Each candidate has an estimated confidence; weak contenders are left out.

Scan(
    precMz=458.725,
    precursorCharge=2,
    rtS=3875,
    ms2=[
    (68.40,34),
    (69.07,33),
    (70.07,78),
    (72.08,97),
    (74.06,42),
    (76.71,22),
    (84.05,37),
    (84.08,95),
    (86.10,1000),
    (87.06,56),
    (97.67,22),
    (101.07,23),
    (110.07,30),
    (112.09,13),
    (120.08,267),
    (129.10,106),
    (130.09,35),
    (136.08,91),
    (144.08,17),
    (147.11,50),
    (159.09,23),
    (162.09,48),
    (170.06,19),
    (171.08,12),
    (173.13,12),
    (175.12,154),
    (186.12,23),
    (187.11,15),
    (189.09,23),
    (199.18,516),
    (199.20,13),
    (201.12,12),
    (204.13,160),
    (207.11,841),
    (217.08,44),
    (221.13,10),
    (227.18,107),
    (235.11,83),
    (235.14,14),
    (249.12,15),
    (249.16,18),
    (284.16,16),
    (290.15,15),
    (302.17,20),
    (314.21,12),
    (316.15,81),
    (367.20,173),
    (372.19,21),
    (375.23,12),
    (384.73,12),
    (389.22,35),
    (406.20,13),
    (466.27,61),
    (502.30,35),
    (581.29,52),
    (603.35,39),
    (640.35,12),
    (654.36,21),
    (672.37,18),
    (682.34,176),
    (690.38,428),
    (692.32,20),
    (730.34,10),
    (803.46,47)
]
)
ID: SFTDVYGK
Match confidence: secure, 99%
Also possible: nothing close
Molecular formula: C42H61N9O14; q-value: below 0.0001; Organism: Leishmania tarentolae
Ion assignments: 207.11 = a2 | 120.08 = Imm-F | 682.34 = y6 | 367.20 = y3 | 204.13 = y2 | 129.10 = y1-H2O | 72.08 = Imm-V | 84.08 = Imm-K-NH3 | 136.08 = Imm-Y | 235.11 = b2 | 316.15 = int TDV | 466.27 = y4 | 581.29 = y5 | 147.11 = y1 | 74.06 = Imm-T | 130.09 = y1-NH3 | 186.12 = y2-H2O | 187.11 = y2-NH3 | 406.20 = y7-H2O 2+
Further peaks fit a co-eluting peptide: IISTIVDR/2 at m/z 458.78, with 175.12 = y1 | 227.18 = b2 | 290.15 = y2 | 314.21 = b3 | 389.22 = y3 | 502.30 = y4 | 603.35 = y5 | 690.38 = y6 | 803.46 = y7

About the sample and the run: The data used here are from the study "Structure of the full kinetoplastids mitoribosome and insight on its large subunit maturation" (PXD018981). Species listed for the study: Leishmania tarentolae and Trypanosoma cruzi cruzi. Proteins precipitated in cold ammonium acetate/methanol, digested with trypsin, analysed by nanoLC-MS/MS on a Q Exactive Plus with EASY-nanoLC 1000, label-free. Protease for the digest: trypsin. Which fragmentation method? HCD.